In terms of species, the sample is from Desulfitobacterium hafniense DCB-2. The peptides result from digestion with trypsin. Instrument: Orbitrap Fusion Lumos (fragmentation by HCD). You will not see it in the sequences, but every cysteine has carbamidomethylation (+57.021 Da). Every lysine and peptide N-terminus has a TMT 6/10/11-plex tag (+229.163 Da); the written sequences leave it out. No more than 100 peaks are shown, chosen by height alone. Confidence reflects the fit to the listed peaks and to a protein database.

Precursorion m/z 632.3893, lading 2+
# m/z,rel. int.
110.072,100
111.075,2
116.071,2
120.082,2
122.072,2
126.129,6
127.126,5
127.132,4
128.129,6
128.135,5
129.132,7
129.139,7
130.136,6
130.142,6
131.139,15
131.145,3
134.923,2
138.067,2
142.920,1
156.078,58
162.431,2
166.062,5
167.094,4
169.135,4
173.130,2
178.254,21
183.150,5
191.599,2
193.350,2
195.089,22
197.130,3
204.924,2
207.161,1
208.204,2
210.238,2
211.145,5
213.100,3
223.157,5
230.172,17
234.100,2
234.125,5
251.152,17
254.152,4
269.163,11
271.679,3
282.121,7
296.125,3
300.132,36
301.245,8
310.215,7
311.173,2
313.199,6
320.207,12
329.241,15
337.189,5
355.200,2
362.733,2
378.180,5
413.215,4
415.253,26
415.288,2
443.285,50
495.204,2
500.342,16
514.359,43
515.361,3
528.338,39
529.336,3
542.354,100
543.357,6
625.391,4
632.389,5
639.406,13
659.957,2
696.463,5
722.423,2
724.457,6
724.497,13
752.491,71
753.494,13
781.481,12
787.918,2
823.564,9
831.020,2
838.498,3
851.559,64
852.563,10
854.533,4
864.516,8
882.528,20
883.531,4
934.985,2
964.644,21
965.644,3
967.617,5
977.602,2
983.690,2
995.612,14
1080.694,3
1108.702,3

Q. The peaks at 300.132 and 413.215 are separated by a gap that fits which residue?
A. Here the gap is 113.083, a match for leucine or isoleucine (L/I) with its residue mass of 113.084.

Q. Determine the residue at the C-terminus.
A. Serine (S)

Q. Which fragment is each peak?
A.
| m/z | ion |
|---|---|
| 110.072 | Imm-H |
| 111.075 | Imm-H+i |
| 126.129 | tag reporter |
| 127.126 | tag reporter |
| 127.132 | tag reporter |
| 128.129 | tag reporter |
| 128.135 | tag reporter |
| 129.132 | tag reporter |
| 129.139 | tag reporter |
| 130.136 | tag reporter |
| 130.142 | tag reporter |
| 131.139 | tag reporter |
| 131.145 | tag reporter |
| 167.094 | int HG-28 |
| 169.135 | int VP-28 |
| 183.150 | int PI-28 |
| 195.089 | int HG |
| 197.130 | int VP |
| 211.145 | int PI |
| 223.157 | int LH-28 |
| 230.172 | intact tag |
| 251.152 | int LH |
| 282.121 | y(3)-18 |
| 300.132 | y(3) |
| 301.245 | a(1) |
| 310.215 | int VPI |
| 311.173 | int NVP |
| 329.241 | b(1) |
| 413.215 | y(4) |
| 415.288 | a(2) |
| 443.285 | b(2) |
| 514.359 | a(3) |
| 515.361 | a(3)+i |
| 542.354 | b(3) |
| 543.357 | b(3)+i |
| 632.389 | prec(2+) |
| 639.406 | b(4) |
| 722.423 | y(7) |
| 724.497 | a(5) |
| 752.491 | b(5) |
| 753.494 | b(5)+i |
| 823.564 | a(6) |
| 851.559 | b(6) |
| 852.563 | b(6)+i |
| 964.644 | b(7) |
| 965.644 | b(7)+i |

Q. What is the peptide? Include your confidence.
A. VNVPIVLHGS, high, 99%